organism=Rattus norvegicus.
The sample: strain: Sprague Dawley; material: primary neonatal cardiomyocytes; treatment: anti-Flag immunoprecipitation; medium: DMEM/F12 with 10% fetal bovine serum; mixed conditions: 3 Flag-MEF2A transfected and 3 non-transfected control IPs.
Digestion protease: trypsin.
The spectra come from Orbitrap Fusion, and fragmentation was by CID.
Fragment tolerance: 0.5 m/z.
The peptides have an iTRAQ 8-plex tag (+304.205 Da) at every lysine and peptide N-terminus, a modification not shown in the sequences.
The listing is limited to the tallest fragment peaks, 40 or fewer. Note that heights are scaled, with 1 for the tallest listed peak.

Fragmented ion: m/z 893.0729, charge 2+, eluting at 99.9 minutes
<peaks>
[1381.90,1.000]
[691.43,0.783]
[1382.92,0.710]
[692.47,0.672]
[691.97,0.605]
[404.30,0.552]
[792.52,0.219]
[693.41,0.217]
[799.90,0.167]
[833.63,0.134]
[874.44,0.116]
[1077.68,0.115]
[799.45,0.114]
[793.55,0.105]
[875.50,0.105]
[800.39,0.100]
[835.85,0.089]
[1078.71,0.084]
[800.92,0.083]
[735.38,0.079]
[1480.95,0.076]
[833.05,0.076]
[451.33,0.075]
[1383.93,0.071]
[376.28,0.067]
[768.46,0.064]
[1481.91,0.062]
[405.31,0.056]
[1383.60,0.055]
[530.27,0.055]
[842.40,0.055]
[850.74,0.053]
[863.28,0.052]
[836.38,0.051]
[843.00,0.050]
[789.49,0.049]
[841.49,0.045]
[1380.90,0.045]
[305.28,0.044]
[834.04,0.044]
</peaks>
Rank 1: VPPVQVSPLIK (confidence 0.60)
Fragment ions: 1381.90 (y10), 691.43 (y10^2+), 1382.92 (y10 13C), 404.30 (b1), 451.33 (y1), 376.28 (a1), 405.31 (b1 13C)